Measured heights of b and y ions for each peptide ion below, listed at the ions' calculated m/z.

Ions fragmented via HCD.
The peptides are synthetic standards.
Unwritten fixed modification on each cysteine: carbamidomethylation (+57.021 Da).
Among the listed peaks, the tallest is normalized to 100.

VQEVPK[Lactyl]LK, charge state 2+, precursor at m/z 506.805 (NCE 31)
* 913.535/6 <y7>
* 785.477/48 <y6>
* 656.434/18 <y5>
* 557.366/100 <y4>
* 553.298/1 <b5>
* 460.313/6 <y3>
* 456.245/6 <b4>
* 357.177/24 <b3>
* 328.721/2 <y5++>
* 279.186/5 <y4++>
* 260.197/10 <y2>
* 228.134/46 <b2>
* 147.113/21 <y1>

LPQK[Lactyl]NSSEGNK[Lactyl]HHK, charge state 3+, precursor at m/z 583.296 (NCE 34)
* 1409.677/11 <y11>
* 1209.561/27 <y10>
* 1095.518/21 <y9>
* 1008.486/36 <y8>
* 921.454/42 <y7>
* 827.426/5 <b7>
* 817.898/77 <y13++>
* 792.411/100 <y6>
* 769.371/36 <y12++>
* 740.394/8 <b6>
* 735.390/14 <y5>
* 705.342/88 <y11++>
* 664.328/13 <b11++>
* 653.362/16 <b5>
* 621.347/26 <y4>
* 605.284/28 <y10++>
* 548.263/24 <y9++>
* 539.319/14 <b4>
* 507.249/13 <b9++>
* 504.746/16 <y8++>
* 461.230/14 <y7++>
* 421.231/47 <y3>
* 396.709/46 <y6++>
* 368.198/8 <y5++>
* 339.203/7 <b3>
* 311.177/14 <y4++>
* 284.172/75 <y2>
* 211.144/22 <b2>
* 147.113/36 <y1>

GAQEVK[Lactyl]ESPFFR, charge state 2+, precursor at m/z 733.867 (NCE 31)
* 1210.610/28 <y9>
* 1081.568/56 <y8>
* 982.499/100 <y7>
* 814.394/3 <b7>
* 782.383/86 <y6>
* 685.352/7 <b6>
* 653.341/62 <y5>
* 566.309/30 <y4>
* 491.753/3 <y7++>
* 485.235/10 <b5>
* 386.167/38 <b4>
* 322.187/10 <y2>
* 257.124/36 <b3>
* 175.119/76 <y1>
* 129.066/41 <b2>

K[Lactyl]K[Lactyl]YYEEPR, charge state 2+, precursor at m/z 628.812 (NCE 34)
* 1056.500/35 <y7>
* 856.384/100 <y6>
* 693.320/27 <y5>
* 564.303/11 <b3>
* 530.257/10 <y4>
* 401.239/17 <b2>
* 401.214/6 <y3>
* 364.187/1 <b4++>
* 272.172/43 <y2>
* 175.119/22 <y1>

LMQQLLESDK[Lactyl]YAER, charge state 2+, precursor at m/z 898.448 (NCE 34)
* 1551.765/8 <y12>
* 1423.706/24 <y11>
* 1295.648/55 <y10>
* 1182.564/100 <y9>
* 1069.480/75 <y8>
* 940.437/58 <y7>
* 853.405/13 <y6>
* 811.393/1 <b13++>
* 738.378/43 <y5>
* 614.333/9 <b5>
* 538.262/12 <y4>
* 501.249/13 <b4>
* 375.199/11 <y3>
* 373.190/16 <b3>
* 304.162/6 <y2>
* 245.132/9 <b2>
* 175.119/26 <y1>

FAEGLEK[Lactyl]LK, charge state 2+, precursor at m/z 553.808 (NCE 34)
* 959.541/56 <y8>
* 888.504/100 <y7>
* 759.461/90 <y6>
* 702.440/14 <y5>
* 589.356/36 <y4>
* 460.313/35 <y3>
* 405.177/3 <b4>
* 351.723/1 <y5++>
* 348.155/5 <b3>
* 260.197/16 <y2>
* 219.113/74 <b2>
* 147.113/17 <y1>

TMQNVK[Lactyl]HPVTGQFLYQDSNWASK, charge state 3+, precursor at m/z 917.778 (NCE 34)
* 1653.842/7 <b14>
* 1644.765/4 <y14>
* 1543.718/6 <y13>
* 1540.758/9 <b13>
* 1393.689/30 <b12>
* 1358.638/17 <y11>
* 1265.631/16 <b11>
* 1211.569/35 <y10>
* 1107.562/24 <b9>
* 1098.485/100 <y9>
* 1089.534/4 <y18++>
* 1008.493/4 <b8>
* 935.422/52 <y8>
* 911.440/47 <b7>
* 908.956/4 <b15++>
* 807.363/73 <y7>
* 774.381/14 <b6>
* 697.348/7 <b12++>
* 692.336/55 <y6>
* 605.304/20 <y5>
* 574.265/11 <b5>
* 491.261/46 <y4>
* 475.197/22 <b4>
* 361.154/18 <b3>
* 305.182/42 <y3>
* 234.145/41 <y2>
* 233.095/31 <b2>
* 147.113/21 <y1>